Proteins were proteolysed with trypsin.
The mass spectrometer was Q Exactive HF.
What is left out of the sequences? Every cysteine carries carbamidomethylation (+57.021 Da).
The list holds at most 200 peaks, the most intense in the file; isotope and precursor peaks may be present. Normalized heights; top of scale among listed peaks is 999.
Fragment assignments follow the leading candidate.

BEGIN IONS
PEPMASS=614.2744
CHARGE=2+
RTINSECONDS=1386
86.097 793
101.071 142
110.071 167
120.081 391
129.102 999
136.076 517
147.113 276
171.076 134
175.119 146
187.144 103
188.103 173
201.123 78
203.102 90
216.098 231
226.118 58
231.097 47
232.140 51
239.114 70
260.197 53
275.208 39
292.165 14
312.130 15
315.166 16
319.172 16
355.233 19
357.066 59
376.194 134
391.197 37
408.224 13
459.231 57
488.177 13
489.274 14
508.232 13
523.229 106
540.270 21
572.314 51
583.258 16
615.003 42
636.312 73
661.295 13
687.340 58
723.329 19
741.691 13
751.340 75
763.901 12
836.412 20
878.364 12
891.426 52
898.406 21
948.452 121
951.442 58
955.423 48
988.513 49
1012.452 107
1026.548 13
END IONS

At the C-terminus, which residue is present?
It is arginine (R).

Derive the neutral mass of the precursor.
1226.534 Da; that is (m/z − 1.00728) times 2.

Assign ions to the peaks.
86.097	imm(L/I)
120.081	imm(F)
175.119	y1+
188.103	a2+
216.098	b2+
232.140	y2+
312.130	b4-H2O+
315.166	IGSG internal
319.172	y3+
376.194	y4+
489.274	y5+
572.314	y6-CH4SO+
636.312	y6+
687.340	y7-CH4SO+
751.340	y7+
891.426	y9-CH4SO+
898.406	y8+
948.452	y10-CH4SO+
955.423	y9+
1012.452	y10+

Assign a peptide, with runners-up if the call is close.
NTGGFDM(ox)IGSGR - 99%